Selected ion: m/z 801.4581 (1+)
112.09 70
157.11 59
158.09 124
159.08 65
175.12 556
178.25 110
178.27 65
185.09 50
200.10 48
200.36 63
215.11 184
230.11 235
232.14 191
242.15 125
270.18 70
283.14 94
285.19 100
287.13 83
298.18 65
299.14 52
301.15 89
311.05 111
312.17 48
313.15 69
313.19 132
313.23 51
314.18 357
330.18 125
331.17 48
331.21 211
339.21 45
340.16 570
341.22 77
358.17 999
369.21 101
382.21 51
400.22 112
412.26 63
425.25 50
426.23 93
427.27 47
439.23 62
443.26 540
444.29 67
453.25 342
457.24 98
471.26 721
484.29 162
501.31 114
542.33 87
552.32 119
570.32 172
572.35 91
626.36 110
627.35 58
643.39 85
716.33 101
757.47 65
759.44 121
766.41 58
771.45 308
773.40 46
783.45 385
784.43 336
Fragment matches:
m/z 175.12: y1
m/z 232.14: y2
m/z 444.29: y4
m/z 572.35: y6
m/z 230.11: b3
m/z 287.13: b4
m/z 358.17: b5
m/z 457.24: b6
m/z 570.32: b7
m/z 627.35: b8
m/z 157.11: y1-H2O
m/z 427.27: y4-NH3
m/z 340.16: b5-H2O
m/z 439.23: b6-H2O
m/z 552.32: b7-H2O
m/z 330.18: a5
m/z 542.33: a7
m/z 783.45: prec-H2O
m/z 784.43: prec-NH3
m/z 159.08: int(TG)
m/z 270.18: int(VLG)
m/z 341.22: int(GAVL)
m/z 112.09: Imm-R-NH3
ID: ATGGAVLGR (confidence 95%)
Mods: none | Mass error: +0.5 ppm | Matched intensity: 46% | Bond coverage: 6 of 8 | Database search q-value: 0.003 | Neutral mass: 800.451 Da | Stretches of unproven order: A1-G3

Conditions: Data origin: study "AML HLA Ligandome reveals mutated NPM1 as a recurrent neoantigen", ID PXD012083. The specimen is from Homo sapiens. Recorded for this sample: clinical group: acute myeloid leukemia; extract: HLA-bound peptides (immunoprecipitation). The peptides were measured without protease digestion. How were the ions fragmented? By HCD.